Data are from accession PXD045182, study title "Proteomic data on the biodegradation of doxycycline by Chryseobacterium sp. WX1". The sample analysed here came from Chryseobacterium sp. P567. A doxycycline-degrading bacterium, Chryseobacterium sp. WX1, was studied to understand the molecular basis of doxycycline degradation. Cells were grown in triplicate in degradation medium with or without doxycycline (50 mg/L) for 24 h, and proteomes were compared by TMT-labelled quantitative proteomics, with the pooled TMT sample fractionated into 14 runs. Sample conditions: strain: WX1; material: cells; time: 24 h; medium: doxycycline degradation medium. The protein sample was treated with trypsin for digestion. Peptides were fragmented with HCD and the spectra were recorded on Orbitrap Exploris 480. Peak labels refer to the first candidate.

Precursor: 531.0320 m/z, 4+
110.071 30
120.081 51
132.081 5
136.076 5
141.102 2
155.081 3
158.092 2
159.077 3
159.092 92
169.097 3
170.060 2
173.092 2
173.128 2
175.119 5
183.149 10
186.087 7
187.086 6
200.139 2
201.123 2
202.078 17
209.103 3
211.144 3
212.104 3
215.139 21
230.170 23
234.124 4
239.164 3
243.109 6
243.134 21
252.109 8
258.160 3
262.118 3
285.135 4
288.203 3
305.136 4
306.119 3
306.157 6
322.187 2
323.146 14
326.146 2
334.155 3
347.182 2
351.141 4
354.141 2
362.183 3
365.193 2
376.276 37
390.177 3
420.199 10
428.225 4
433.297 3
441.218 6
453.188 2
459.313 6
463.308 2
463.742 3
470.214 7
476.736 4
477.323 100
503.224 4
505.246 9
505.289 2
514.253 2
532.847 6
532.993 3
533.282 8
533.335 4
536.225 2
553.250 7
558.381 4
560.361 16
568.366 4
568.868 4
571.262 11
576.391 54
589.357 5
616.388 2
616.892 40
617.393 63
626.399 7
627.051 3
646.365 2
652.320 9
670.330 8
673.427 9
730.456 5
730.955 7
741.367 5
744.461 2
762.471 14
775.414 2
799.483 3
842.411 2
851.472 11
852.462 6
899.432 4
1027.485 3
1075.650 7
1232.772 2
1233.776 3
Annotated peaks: 110.071 (Imm-H), 120.081 (Imm-F), 155.081 (internal AT-H2O), 158.092 (a2), 159.077 (internal TG), 159.092 (Imm-W), 173.092 (internal AT), 173.128 (internal TV-CO), 186.087 (b2), 201.123 (internal TV), 230.170 (cleaved tag), 234.124 (internal NF-CO), 239.164 (y2++), 243.109 (internal GAN), 252.109 (internal NH), 262.118 (internal NF), 285.135 (internal HF), 305.136 (b3-H2O), 306.119 (b3-NH3), 323.146 (b3), 334.155 (internal FW), 362.183 (b7-H2O++), 376.276 (y1), 390.177 (internal GANF), 441.218 (b9-H2O++), 453.188 (b4-NH3), 459.313 (y2-H2O), 470.214 (b4), 476.736 (b10-H2O++), 477.323 (y2), 505.246 (b11-H2O++), 514.253 (b11++), 553.250 (b5-H2O), 558.381 (y3-H2O), 571.262 (b5), 576.391 (y3), 652.320 (b6-H2O), 670.330 (b6), 741.367 (b7), 744.461 (y4-H2O), 762.471 (y4), 842.411 (b8), 899.432 (b9), 1027.485 (b11)
Assignment: ANHFTVATGAGANFWVTK(+229.16)
Posterior probability: 99%
Molecular formula: C95[13C]4H146N25[15N]O26 | Monoisotopic mass: 2120.1006 Da | Precursor mass error: -0.8 ppm | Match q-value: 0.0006